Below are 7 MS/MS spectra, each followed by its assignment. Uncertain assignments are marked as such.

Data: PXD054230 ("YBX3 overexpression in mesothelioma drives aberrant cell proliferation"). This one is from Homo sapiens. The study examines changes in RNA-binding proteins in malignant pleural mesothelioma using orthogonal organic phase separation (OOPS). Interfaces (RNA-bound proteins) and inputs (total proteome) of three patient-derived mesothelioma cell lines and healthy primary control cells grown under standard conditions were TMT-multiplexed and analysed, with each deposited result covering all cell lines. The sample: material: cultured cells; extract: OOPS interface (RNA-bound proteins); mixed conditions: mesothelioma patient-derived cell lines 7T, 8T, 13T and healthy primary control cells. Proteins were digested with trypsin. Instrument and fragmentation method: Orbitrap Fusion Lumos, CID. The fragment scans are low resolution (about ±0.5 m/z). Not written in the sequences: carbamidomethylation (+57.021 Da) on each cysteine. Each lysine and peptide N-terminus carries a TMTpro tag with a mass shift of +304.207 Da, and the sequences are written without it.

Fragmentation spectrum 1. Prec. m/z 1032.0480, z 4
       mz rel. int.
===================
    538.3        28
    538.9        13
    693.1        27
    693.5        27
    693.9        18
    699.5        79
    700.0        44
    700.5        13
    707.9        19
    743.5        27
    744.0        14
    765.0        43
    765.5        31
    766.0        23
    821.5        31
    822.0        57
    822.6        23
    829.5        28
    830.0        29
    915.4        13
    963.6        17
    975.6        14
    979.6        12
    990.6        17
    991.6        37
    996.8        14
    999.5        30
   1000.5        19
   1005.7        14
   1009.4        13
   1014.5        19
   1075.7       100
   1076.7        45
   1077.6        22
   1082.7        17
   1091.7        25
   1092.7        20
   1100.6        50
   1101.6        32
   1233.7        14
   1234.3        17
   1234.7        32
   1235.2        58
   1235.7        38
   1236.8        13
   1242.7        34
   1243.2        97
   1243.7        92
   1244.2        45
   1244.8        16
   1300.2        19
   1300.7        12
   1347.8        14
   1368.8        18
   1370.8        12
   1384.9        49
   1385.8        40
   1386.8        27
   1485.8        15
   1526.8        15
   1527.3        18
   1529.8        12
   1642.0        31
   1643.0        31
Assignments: 990.6 y9, 1384.9 y13, 693.1 y13^2, 1485.8 y14 +T, 743.5 y14^2, 1242.7 y24^2, 1075.7 b8, 1243.7 b10 +PA, 1642.0 b14, 1235.7 b22^2, 1233.7 y24-18^2, 1076.7 b8 M+1, 1385.8 y13 M+1, 1643.0 b14 M+1
Best hit: AMQAAGQIPATALLPTM[+15.9949]TPDGLAVTPTPVPVVGSQM[+15.9949]TR
Est. probability: 0.60
Not ruled out: another sequence or form (confidence 0.40)

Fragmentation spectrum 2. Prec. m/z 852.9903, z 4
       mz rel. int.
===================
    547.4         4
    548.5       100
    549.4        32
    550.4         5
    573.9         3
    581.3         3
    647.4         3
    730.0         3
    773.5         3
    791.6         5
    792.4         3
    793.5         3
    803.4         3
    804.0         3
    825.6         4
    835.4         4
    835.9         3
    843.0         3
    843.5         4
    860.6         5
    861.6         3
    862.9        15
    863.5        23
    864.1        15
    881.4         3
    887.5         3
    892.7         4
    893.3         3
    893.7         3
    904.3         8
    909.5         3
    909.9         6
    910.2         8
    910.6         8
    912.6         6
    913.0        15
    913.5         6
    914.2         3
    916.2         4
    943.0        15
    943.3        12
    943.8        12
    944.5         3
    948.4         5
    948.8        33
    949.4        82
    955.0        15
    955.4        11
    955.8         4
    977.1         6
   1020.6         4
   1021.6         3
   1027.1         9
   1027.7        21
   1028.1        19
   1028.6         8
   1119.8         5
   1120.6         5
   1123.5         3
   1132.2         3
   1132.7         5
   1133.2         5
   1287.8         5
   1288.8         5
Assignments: 548.5 y2 +PK, 647.4 y3 +V, 835.4 y5 +TS, 843.0 y13^2, 860.6 b5, 862.9 b13^2, 1027.1 b16^2 +VQT, 549.4 y2 M+1, 861.6 b5 M+1
Best hit: VLDDLPENSPINIVQTPIPITTSVPK
Est. probability: 0.90
Not ruled out: none

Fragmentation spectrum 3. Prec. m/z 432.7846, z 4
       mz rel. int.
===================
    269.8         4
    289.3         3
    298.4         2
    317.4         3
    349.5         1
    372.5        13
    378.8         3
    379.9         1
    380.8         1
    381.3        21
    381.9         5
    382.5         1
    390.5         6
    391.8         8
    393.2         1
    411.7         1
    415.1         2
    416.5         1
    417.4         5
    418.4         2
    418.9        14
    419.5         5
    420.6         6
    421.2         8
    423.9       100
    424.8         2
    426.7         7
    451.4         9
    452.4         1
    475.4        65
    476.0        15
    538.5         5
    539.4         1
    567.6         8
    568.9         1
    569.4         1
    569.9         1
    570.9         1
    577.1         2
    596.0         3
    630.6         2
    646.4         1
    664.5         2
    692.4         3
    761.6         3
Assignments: 451.4 y1 +K, 538.5 y2 +S, 269.8 y2^2, 390.5 y5^2 +PSG, 418.9 b2^2 +VK, 475.4 b3^2 +L, 567.6 b5^2 +PS, 596.0 b6^2 +G, 381.3 y5-18^2, 452.4 y1 M+1, 539.4 y2 M+1
Best hit: VKLPSGSK
Est. probability: 0.99
Not ruled out: none

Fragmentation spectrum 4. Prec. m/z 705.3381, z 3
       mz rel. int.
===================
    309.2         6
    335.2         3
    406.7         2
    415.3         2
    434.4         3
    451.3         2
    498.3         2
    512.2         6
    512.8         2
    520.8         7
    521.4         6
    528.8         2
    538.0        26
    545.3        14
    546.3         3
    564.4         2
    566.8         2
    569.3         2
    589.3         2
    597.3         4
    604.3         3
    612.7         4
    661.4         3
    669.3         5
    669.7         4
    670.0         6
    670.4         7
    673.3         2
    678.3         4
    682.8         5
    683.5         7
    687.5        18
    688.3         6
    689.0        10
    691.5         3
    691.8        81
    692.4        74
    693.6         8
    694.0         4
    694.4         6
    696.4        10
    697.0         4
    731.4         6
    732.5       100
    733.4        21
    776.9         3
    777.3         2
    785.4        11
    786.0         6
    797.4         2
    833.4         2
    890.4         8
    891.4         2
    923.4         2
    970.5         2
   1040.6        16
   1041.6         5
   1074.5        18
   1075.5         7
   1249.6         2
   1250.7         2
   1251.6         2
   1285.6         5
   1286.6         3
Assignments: 335.2 y2 +CR, 545.3 y4 +PI, 833.4 y6 +QC, 890.4 y7 +G, 1074.5 y9 +PS, 538.0 y9^2, 1285.6 y11 +PN, 691.8 y12^2 +P, 434.4 b1 +E, 521.4 b2 +S, 732.5 b4 +PN, 1040.6 b7 +PPN, 785.4 b12^2, 970.5 b15^2 +PIC, 687.5 y5-18, 696.4 b11-18^2, 546.3 y4 M+1, 733.4 b4 M+1, 891.4 y7 M+1, 1041.6 b7 M+1, 1075.5 y9 M+1, 1286.6 y11 M+1
Best hit: ESPNPPNPSGQCPICR
Est. probability: 0.99
Not ruled out: none

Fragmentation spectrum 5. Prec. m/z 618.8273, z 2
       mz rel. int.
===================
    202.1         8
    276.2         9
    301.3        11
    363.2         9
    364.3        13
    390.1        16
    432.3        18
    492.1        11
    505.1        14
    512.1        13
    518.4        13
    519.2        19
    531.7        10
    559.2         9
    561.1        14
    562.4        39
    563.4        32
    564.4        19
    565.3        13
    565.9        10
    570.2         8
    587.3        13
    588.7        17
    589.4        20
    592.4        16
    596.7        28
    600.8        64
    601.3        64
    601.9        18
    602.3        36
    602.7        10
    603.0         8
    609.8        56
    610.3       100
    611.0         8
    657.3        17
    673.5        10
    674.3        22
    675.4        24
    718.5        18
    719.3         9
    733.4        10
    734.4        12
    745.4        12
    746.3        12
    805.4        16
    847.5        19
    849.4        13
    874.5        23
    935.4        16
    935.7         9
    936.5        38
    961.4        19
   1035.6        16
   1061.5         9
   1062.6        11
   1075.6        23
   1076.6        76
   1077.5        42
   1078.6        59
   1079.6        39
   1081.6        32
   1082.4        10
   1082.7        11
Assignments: 276.2 y2 +TR, 390.1 y3 +N, 519.2 y4 +E, 719.3 y6 +AE, 518.4 b2 +NV, 589.4 b3 +A, 718.5 b4 +E, 847.5 b5 +E, 961.4 b6 +N, 1062.6 b7 +T, 610.3 p-18^2
Best hit: NVAEENTR
Est. probability: 0.98
Not ruled out: none

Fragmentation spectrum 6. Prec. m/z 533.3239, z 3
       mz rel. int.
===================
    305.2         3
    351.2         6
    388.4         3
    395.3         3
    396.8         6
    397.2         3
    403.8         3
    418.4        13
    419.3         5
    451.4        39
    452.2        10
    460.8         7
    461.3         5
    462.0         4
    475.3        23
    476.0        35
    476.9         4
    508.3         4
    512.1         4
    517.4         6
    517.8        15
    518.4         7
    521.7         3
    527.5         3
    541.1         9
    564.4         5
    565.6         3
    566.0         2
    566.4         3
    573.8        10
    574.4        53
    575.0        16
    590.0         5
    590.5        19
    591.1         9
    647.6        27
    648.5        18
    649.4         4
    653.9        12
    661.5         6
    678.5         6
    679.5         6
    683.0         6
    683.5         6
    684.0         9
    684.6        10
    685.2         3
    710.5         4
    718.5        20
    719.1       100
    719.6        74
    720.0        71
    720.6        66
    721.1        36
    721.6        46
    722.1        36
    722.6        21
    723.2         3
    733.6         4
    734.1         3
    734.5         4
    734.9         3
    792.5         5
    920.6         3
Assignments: 451.4 y1 +K, 564.4 y2 +L, 678.5 y3 +N, 403.8 y4^2 +Q, 591.1 y7^2 +TCL, 418.4 b1 +L, 792.5 b4 +TCL, 920.6 b5 +Q, 517.8 b6^2 +N, 574.4 b7^2 +L, 452.2 y1 M+1
Best hit: LTCLQNLK
Est. probability: 0.90
Not ruled out: none

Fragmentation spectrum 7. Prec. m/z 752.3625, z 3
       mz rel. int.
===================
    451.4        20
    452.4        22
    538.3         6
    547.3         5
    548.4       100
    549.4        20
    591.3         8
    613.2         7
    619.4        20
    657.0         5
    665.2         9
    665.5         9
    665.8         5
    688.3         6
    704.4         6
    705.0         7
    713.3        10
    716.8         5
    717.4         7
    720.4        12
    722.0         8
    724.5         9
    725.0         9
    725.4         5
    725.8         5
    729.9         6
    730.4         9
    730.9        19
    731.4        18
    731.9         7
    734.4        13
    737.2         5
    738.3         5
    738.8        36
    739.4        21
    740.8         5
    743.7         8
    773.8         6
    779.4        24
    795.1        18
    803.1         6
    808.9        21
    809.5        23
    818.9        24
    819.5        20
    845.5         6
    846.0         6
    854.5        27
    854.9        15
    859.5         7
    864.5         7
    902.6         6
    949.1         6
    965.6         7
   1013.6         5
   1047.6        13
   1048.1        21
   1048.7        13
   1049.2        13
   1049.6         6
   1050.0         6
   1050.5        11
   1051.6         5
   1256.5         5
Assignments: 451.4 y1 +K, 548.4 y2 +P, 619.4 y3 +A, 779.4 y4 +C, 902.6 y13^2, 452.4 b1 +F, 864.5 b5, 665.5 b9^2, 738.8 b10^2 +F, 818.9 b11^2 +C, 854.9 b12^2 +A, 729.9 b10-18^2
Best hit: FPDEATCM[+15.9949]GFCAPK
Est. probability: 0.99
Not ruled out: none